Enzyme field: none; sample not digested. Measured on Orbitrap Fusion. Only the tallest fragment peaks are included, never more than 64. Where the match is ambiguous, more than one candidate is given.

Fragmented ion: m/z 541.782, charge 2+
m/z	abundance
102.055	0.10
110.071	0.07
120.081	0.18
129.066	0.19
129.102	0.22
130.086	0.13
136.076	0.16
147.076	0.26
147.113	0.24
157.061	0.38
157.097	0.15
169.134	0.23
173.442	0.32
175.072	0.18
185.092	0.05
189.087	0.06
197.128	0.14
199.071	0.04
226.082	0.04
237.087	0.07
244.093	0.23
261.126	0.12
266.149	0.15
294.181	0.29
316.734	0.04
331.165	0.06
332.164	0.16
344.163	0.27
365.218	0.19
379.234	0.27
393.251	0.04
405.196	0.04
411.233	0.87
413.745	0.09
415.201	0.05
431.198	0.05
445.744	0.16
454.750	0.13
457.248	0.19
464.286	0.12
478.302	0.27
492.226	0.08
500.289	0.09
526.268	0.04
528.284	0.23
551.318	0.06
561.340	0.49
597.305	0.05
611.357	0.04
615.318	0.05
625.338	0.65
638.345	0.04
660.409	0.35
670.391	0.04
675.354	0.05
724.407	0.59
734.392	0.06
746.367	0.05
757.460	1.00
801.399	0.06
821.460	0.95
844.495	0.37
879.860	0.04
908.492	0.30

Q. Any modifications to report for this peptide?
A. The answer is yes: oxidation on M6.

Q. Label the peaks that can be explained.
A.
y(1): 147.113
y(2): 294.181
y(3): 365.218
y(4): 478.302
y(5): 625.338
y(6): 724.407
y(7): 821.460
y(7)^2: 411.233
y(8): 908.492
y(8)^2: 454.750
b(2): 175.072
y(1)-H2O: 129.102
y(1)-NH3: 130.086
y(5)-CH4SO: 561.340
y(6)-CH4SO: 660.409
y(7)-CH4SO: 757.460
y(7)-CH4SO^2: 379.234
y(8)-CH4SO: 844.495
y(8)-H2O^2: 445.744
b(2)-H2O: 157.061
b(3)-H2O: 244.093
a(2): 147.076
int. SP-CO: 157.097
int. PV-CO: 169.134
int. SP: 185.092
int. PV: 197.128
int. M[+15.9949]L: 261.126
int. M[+15.9949]LA: 332.164
int. PVM[+15.9949]: 344.163
int. SPVM[+15.9949]: 431.198
int. PVM[+15.9949]L: 457.248
int. PVM[+15.9949]LA: 528.284
int. PVM[+15.9949]LAF: 675.354
imm. F: 120.081

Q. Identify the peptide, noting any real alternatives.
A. SSSPVM[+15.9949]LAFK
Conf.: 99%

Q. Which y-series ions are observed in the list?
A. y1, y2, y3, y4, y5, y6, y7 and y8.

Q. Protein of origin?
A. Translin-associated protein X (TSNAX, Q99598), residues 31 to 40.